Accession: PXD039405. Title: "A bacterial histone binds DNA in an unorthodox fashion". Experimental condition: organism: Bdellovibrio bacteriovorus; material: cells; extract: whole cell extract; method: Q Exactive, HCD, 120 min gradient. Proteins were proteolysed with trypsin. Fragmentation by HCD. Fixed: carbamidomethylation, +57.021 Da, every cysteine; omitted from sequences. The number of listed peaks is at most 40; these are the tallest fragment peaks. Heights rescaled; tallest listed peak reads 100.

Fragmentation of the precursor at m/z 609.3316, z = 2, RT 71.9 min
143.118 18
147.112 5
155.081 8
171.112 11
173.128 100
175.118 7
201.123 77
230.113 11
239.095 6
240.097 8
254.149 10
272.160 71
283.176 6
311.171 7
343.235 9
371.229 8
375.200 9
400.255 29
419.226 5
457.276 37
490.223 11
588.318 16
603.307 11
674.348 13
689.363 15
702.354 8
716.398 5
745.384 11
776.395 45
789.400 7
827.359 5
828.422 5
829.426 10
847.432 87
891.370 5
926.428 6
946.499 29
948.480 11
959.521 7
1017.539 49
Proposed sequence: SIAVASTMGPGVK
Certainty: near certain
Chemical formula: C52H92N14O17S
Theoretical neutral mass: 1216.6486 Da
Mass error: +0.1 ppm
Share of listed intensity explained: 80%
Bonds covered: 9 of 12
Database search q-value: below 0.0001
Source protein: Large ribosomal subunit protein uL1 (rplA, Q6MJ04)
Protein positions: 209-221
Organism: Bdellovibrio bacteriovorus
Order not shown by the fragments: S1-I2, P10-V12
Assigned peaks: internal AV-CO at 143.118; y1+ at 147.112; internal GP at 155.081; internal AV at 171.112; a2+ at 173.128; b2+ at 201.123; b3-H2O+ at 254.149; b3+ at 272.160; internal GPGV at 311.171; a4+ at 343.235; b4+ at 371.229; y4+ at 400.255; y5+ at 457.276; y6+ at 588.318; y7+ at 689.363; y8+ at 776.395; y9-H2O+ at 829.426; y9+ at 847.432; y10+ at 946.499; y11+ at 1017.539
Probably co-isolated: QAITAAGTGCM[Oxidation]AAIDAER [z=3] - y1+ at 175.118; y3+ at 375.200; y4+ at 490.223; y5+ at 603.307; y6+ at 674.348; y7+ at 745.384